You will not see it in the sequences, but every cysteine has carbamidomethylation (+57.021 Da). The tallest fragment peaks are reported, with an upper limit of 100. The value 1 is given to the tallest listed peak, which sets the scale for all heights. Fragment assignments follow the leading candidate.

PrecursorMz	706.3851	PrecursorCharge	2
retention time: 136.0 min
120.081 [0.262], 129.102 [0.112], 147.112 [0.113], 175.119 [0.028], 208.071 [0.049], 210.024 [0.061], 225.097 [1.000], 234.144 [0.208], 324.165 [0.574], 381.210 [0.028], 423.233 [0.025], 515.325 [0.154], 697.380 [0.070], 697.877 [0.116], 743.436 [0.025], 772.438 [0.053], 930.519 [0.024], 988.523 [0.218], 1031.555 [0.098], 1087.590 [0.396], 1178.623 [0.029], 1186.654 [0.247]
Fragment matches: 120.08 [Imm-F], 129.10 [y1-H2O+], 147.11 [y1+], 234.14 [y2+], 381.21 [y3+], 697.38 [p-H2O++], 697.88 [p-NH3++], 772.44 [b6+], 930.52 [b8+], 1031.56 [b9+], 1178.62 [b10+]
Candidate sequences:
- RQNLLFSATFSK [0.90]
Mods: none | Formula: C64H102N18O18 | Calculated mass: 1410.7619 Da | Precursor mass error: -4.5 ppm | Share of listed intensity explained: 29% | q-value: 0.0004 | Protein match: ATP-dependent RNA helicase RhlE (rhlE, Q88D48) | Residues: 185-196 | Precursor neutral mass: 1410.756 Da | Residues whose order the peaks leave open: R1-F6, S7-A8
Likely also present: SHVVNMLDGVALR, 2+, precursor 705.88. Ions: 175.12 [y1+], 225.10 [b2+], 324.17 [b3+], 423.23 [b4+], 515.33 [y5+], 743.44 [y7+], 988.52 [y9+], 1087.59 [y10+], 1186.65 [y11+]

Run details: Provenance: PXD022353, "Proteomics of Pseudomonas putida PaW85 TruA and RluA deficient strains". Material from Pseudomonas putida KT2440 was analysed. Sample conditions: strain: PaW85 (KT2440 isogenic); material: whole cells; genotype: wild type; medium: M9 glucose + casamino acids; time: mid-log phase. Proteins were proteolysed with trypsin. Mass spectrometer: LTQ Orbitrap XL.